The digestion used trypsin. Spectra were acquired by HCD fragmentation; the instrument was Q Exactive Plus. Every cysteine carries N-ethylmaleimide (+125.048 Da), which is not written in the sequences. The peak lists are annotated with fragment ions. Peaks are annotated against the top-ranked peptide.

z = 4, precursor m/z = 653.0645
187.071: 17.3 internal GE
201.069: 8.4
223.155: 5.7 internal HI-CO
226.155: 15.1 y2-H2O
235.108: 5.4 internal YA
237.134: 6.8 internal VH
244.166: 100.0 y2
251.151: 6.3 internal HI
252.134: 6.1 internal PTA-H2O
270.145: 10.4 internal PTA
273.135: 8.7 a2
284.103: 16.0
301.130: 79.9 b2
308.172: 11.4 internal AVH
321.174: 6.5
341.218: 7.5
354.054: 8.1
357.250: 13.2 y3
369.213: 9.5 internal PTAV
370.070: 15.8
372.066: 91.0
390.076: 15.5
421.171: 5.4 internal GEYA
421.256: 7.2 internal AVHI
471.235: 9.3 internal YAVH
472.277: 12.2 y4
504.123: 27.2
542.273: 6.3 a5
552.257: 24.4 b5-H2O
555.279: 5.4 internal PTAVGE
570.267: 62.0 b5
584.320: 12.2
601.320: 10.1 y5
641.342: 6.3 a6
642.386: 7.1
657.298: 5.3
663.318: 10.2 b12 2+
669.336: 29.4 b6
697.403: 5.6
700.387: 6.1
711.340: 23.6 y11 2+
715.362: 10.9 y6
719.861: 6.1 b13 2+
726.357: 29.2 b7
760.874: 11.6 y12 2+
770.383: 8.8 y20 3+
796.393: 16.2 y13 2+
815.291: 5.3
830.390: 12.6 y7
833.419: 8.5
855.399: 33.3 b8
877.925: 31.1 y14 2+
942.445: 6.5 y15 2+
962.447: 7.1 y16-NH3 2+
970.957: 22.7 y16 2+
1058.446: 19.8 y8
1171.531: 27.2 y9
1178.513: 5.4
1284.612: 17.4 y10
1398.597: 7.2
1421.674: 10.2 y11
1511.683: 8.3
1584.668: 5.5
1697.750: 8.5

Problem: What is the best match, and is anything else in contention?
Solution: YHPTAVGEYAVHILCDNEDIPK [0.99]

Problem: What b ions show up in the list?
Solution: b2, b5, b6, b7, b8, b12 and b13.

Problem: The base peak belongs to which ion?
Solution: It is y2 at m/z 244.166: the last 2 residues (PK), charge 1+.

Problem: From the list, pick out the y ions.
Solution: y2, y3, y4, y5, y6, y7, y8, y9, y10, y11, y12, y13, y14, y15, y16 and y20.